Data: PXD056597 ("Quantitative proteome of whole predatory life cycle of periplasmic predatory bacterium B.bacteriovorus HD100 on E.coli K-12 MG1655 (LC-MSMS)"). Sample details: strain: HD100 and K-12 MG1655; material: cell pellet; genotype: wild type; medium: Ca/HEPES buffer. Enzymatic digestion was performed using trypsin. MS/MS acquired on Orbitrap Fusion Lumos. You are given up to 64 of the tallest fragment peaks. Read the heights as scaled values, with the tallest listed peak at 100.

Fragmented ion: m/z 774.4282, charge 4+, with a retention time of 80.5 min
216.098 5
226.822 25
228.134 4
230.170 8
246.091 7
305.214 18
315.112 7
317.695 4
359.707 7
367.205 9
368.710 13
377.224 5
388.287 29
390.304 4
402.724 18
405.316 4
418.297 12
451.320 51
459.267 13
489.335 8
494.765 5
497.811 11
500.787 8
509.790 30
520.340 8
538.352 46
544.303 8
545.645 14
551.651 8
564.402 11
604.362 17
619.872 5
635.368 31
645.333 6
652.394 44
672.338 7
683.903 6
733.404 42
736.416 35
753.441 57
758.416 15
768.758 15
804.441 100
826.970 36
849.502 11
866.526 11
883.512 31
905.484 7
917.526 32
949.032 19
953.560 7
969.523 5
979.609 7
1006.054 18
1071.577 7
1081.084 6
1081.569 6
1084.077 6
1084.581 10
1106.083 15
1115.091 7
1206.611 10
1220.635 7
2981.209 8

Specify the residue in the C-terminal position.
K, that is, lysine.

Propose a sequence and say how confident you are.
- [TMTpro]-IADEAITSDK[TMTpro]LMNMSITNSK[TMTpro] - 0.99

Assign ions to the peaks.
804.441 b5+, 753.441 y4+, 451.320 y1+, 538.352 y2+, 652.394 y3+, 733.404 b4+, 826.970 b10++, 736.416 y4-NH3+, 917.526 b6+, 635.368 y3-NH3+, 883.512 b11++, 949.032 b12++, 1006.054 b13++, 305.214 tag ion, 604.362 b3+, 1106.083 b15-H2O++, 368.710 y4-NH3++, 418.297 b1+, 849.502 y5-NH3+, 866.526 y5+, 489.335 b2+, 520.340 y2-H2O+, 953.560 y6+, 246.091 int MN, 1071.577 b14++, 1220.635 b9+, 1115.091 b15++, 1081.084 y14-NH3++, 377.224 y4++, 216.098 int TN, 390.304 a1+, 317.695 y3-H2O++

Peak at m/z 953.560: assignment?
The peak at m/z 953.560 is y6+: the last 6 residues (SITNSK), charge 1+.

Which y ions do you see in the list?
y1, y2, y3, y4, y5 and y6.

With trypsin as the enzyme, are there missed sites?
missed=1; after K10.